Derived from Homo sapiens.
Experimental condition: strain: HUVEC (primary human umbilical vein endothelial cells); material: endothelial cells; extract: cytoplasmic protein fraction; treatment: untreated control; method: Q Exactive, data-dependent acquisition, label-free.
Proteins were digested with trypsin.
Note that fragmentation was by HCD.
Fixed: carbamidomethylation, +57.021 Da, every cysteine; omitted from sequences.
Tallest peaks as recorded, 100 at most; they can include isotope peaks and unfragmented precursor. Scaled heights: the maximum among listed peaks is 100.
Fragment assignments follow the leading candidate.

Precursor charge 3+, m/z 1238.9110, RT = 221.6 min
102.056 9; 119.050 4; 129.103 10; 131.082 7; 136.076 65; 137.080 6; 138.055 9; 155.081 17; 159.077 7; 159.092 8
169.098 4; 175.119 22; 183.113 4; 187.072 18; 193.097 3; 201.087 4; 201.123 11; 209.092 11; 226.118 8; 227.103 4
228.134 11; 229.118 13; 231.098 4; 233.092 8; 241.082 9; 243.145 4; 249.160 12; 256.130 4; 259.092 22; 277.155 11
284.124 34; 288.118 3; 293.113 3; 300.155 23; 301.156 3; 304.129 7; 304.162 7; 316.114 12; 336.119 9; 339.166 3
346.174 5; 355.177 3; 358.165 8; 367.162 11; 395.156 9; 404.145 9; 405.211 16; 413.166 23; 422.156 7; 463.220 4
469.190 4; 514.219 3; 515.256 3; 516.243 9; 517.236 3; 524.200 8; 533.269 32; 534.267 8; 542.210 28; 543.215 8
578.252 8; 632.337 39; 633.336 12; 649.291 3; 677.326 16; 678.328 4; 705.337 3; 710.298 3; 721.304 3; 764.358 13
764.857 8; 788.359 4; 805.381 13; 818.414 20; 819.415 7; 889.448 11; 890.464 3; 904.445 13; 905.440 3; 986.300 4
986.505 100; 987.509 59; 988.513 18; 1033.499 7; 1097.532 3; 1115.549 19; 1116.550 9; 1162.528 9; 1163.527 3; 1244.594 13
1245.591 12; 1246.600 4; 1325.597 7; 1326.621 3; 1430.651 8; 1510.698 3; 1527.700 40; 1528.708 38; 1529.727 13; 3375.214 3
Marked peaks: 102.056: imm E; 131.082: internal-SA-CO; 136.076: imm Y; 137.080: imm Y 13C; 155.081: internal-PG; 159.077: internal-SA; 159.092: imm W; 169.098: internal-PA; 175.119: y1; 187.072: internal-AD; 201.087: internal-AE; 201.123: internal-VE-CO; 209.092: internal-EP-H2O; 226.118: b2-NH3; 227.103: internal-EP; 228.134: internal-VQ; 229.118: internal-VE; 231.098: internal-TE; 241.082: internal-EE-H2O; 243.145: b2; 249.160: internal-YI-CO; 259.092: internal-EE; 277.155: internal-YI; 284.124: internal-EPG; 288.118: internal-SAE; 293.113: internal-EY; 300.155: internal-IAD; 301.156: internal-IAD 13C; 304.162: y2; 316.114: internal-GEE; 336.119: internal-DGY; 339.166: b6 2+; 355.177: internal-PAW; 358.165: b3; 404.145: internal-EEY-H2O; 405.211: y3; 413.166: internal-EPGE; 422.156: internal-EEY; 463.220: internal-YIAD; 515.256: y4-H2O; 516.243: y4-NH3; 533.269: y4; 542.210: internal-PGEEE; 543.215: internal-PGEEE 13C; 578.252: b5; 632.337: y5; 633.336: y5 13C; 677.326: b6; 678.328: b6 13C; 764.358: y13 2+; 764.857: y13 2+ 13C; 788.359: b7-NH3; 805.381: b7; 818.414: y6; 819.415: y6 13C; 889.448: y7; 904.445: b8; 905.440: b8 13C; 986.505: y8; 987.509: y8 13C; 988.513: y8 13C2; 1033.499: b9; 1097.532: y9-H2O; 1115.549: y9; 1116.550: y9 13C; 1162.528: b10; 1163.527: b10 13C; 1244.594: y10; 1245.591: y10 13C; 1246.600: y10 13C2; 1325.597: b11; 1430.651: y12; 1510.698: y13-NH3; 1527.700: y13; 1528.708: y13 13C
First choice: NKDGYVQVEEYIADLYSAEPGEEEPAWVQTER
Assignment confidence: high, 99%
Mods: none
Formula: C164H240N40O59
Calculated mass: 3713.7009 Da
Matched intensity: 88%
Cleavages seen: 21 of 31
Protein's organism: Homo sapiens
Measured neutral mass: 3713.711 Da
Stretches of unproven order: N1-K2, G4-Y5, I12-E19, G21-E22